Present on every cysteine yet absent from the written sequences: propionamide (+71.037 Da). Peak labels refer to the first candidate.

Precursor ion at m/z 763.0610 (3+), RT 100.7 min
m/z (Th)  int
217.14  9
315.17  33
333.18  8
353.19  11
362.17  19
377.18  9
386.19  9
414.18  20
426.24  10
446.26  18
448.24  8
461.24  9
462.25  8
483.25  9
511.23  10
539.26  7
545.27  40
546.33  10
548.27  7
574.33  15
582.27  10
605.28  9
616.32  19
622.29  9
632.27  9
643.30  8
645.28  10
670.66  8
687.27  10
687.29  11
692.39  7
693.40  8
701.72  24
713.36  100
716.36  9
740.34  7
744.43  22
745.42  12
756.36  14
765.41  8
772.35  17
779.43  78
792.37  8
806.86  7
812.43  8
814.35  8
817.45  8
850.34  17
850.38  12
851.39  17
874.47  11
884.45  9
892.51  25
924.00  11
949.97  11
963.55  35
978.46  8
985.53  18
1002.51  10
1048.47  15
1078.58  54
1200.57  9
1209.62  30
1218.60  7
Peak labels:
713.36	y7
545.27	y5
744.43	b7
414.18	int(APAC)
616.32	y6
362.17	b3
574.33	b5
546.33	a5
1002.51	b9
582.27	int(PAPACA)
1200.57	b11-18
377.18	y3
461.24	b4
812.43	y8
1218.60	b11
Best match: FVDVLGLEEESLGSVPAPACAL
Conf.: 99%
Runners-up: n/a
Modifications: only the fixed ones
Formula: C102H163N23O34S
Calculated mass: 2286.1454 Da
Error: +6.9 ppm
Backbone bonds with an ion: 11 of 21
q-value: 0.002
Termini: one end was not made by the enzyme

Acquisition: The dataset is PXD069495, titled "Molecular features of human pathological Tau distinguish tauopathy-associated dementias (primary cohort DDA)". The sample derives from Homo sapiens. The sample: material: cerebral cortex; clinical group: chronic traumatic encephalopathy; extract: sarkosyl-insoluble fraction. enzyme=trypsin. The data come from timsTOF Pro.